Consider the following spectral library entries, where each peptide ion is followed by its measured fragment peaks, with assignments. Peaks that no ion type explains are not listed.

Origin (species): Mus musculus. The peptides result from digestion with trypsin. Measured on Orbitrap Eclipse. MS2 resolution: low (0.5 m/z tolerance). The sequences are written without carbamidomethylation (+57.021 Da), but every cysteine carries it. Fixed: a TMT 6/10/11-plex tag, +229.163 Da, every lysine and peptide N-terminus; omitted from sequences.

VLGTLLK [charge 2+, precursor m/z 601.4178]
* 301.22 -> 599 = a1
* 329.26 -> 952 = b1
* 376.22 -> 586 = y1
* 377.11 -> 50 = y1 isotope
* 414.29 -> 77 = a2
* 442.34 -> 334 = b2
* 443.22 -> 48 = b2 isotope
* 489.33 -> 411 = y2
* 499.28 -> 237 = b3
* 500.28 -> 40 = b3 isotope
* 572.38 -> 201 = a4
* 592.42 -> 150 = precursor-H2O++
* 695.49 -> 70 = b5-H2O
* 703.46 -> 185 = y4
* 713.47 -> 353 = b5
* 742.47 -> 45 = y5-H2O
* 760.48 -> 588 = y5
* 826.60 -> 281 = b6
* 873.57 -> 1000 = y6
Estimated probability: 99%

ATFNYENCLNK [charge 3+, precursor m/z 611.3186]
* 301.31 -> 151 = b1
* 376.30 -> 480 = y1
* 377.13 -> 163 = y1 isotope
* 473.23 -> 217 = y2-NH3
* 490.30 -> 1000 = y2
* 491.33 -> 299 = y2 isotope
* 549.33 -> 329 = b3
* 826.41 -> 255 = b5
* 827.37 -> 105 = b5 isotope
* 860.41 -> 105 = y5-NH3
* 877.41 -> 75 = y5
* 955.43 -> 219 = b6
* 956.49 -> 92 = b6 isotope
* 1069.49 -> 92 = b7
Estimated probability: 99%

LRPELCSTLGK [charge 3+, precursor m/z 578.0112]
* 250.26 -> 73 = b2++
* 343.32 -> 73 = b1
* 358.93 -> 55 = y5-H2O++
* 363.34 -> 333 = b4++
* 376.34 -> 254 = y1
* 419.76 -> 62 = b5++
* 433.32 -> 1000 = y2
* 434.36 -> 159 = y2 isotope
* 482.49 -> 169 = b2-NH3
* 499.99 -> 320 = b6++
* 543.40 -> 266 = b7++
* 546.47 -> 547 = y3
* 572.13 -> 549 = precursor-H2O+++
* 594.00 -> 346 = b8++
* 647.50 -> 256 = y4
* 648.68 -> 65 = y4 isotope
* 650.59 -> 178 = b9++
* 708.44 -> 319 = b4-NH3
* 709.53 -> 102 = b4-NH3 isotope
* 725.47 -> 82 = b4
* 734.58 -> 253 = y5
* 735.55 -> 102 = y5 isotope
* 821.55 -> 194 = b5-NH3
* 822.56 -> 74 = b5-NH3 isotope
* 838.58 -> 56 = b5
* 894.47 -> 125 = y6
* 998.54 -> 87 = b6
* 1007.58 -> 93 = y7
* 1085.71 -> 53 = b7
Estimated probability: 99%

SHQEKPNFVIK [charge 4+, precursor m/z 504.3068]
* 291.64 -> 202 = b3++
* 317.19 -> 100 = b1
* 356.25 -> 190 = b4++
* 357.01 -> 680 = b5+++
* 376.24 -> 777 = y1
* 377.21 -> 141 = y1 isotope
* 427.48 -> 542 = b7+++
* 454.31 -> 456 = b2
* 476.45 -> 315 = b8+++
* 489.34 -> 998 = y2
* 490.46 -> 367 = y2 isotope
* 535.02 -> 1000 = b5++
* 588.43 -> 295 = y3
* 589.47 -> 114 = y3 isotope
* 640.48 -> 273 = b7++
* 711.38 -> 93 = b4
* 713.74 -> 128 = b8++
* 735.40 -> 109 = y4
* 763.56 -> 55 = b9++
* 946.63 -> 80 = y6
* 947.51 -> 32 = y6 isotope
Estimated probability: 99%